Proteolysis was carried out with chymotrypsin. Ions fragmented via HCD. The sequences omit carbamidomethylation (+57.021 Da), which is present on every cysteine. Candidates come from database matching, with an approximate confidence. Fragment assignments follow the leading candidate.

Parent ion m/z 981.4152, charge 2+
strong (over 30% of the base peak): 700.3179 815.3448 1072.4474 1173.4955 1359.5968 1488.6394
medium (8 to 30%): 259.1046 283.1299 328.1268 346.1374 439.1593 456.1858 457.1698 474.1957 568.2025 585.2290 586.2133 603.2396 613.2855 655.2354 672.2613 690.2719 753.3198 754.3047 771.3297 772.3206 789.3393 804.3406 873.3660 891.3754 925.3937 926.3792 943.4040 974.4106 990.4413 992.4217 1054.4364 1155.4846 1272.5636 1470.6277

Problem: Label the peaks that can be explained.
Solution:
259.1046: b3
283.1299: y2
328.1268: b4-H2O
346.1374: b4
456.1858: b5-H2O
457.1698: b5-NH3
474.1957: b5
585.2290: b6-H2O
586.2133: b6-NH3
603.2396: b6
613.2855: y5
672.2613: b7-H2O
690.2719: b7
700.3179: y6
771.3297: b8-H2O
772.3206: b8-NH3
789.3393: b8
815.3448: y7
873.3660: b9-NH3
925.3937: y8-H2O
926.3792: y8-NH3
943.4040: y8
1054.4364: y9-H2O
1072.4474: y9
1155.4846: y10-H2O
1173.4955: y10
1272.5636: y11
1359.5968: y12
1470.6277: y13-H2O
1488.6394: y13

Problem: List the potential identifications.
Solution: SGNSQESVTEQDSKDSTY
Confidence in the match: 0.99
Competing matches: none close

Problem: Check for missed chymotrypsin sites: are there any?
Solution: None were missed.

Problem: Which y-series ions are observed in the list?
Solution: y2, y5, y6, y7, y8, y9, y10, y11, y12 and y13.

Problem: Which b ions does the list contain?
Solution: b3, b4, b5, b6, b7 and b8.

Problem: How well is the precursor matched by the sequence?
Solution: Referenced to the computed m/z of 981.4140, the error is +1.3 ppm.